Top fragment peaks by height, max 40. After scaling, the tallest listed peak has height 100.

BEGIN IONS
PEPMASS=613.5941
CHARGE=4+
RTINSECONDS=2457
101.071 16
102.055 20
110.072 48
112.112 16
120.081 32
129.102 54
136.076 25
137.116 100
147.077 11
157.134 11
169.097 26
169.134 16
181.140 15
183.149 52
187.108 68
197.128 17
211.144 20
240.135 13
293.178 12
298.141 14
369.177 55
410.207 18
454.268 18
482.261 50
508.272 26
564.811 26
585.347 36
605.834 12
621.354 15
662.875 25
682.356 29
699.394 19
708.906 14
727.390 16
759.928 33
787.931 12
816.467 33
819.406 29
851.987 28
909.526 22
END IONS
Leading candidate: RVAPEEHPVLLTEAPLNPKANR, good, 90%
Theoretical neutral mass: 2450.3394 Da | Precursor mass error: +3.2 ppm | Share of listed intensity explained: 39% | Bond coverage: 8 of 21 | Observed mass: 2450.347 Da | Order not fixed by the main ion series: R1-E6, P8-V9, T12-A14, P15-L16, P18-R22
What each peak is: {"imm. H": 110.07, "y5": 585.35, "y14-NH3++": 759.93, "b2-NH3++": 120.08, "b6": 682.36, "b7": 819.41, "b10++": 564.81, "b9++": 508.27, "b12-H2O++": 662.88, "y8": 909.53, "imm. E": 102.06, "y6": 699.39, "b7++": 410.21, "b13-H2O++": 727.39, "b11++": 621.35, "int(APE)": 298.14, "y5++": 293.18, "y11++": 605.83}

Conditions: The origin of the sample is Homo sapiens. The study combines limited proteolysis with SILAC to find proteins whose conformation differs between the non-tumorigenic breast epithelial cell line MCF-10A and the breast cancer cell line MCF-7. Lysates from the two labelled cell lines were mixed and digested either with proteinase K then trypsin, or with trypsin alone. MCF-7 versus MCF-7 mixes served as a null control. Conditions of this sample: strain: MCF-7; material: cell lysate; method: SILAC, Q Exactive; silac pair: MCF-7 vs MCF-7 control. Fragmentation method: HCD.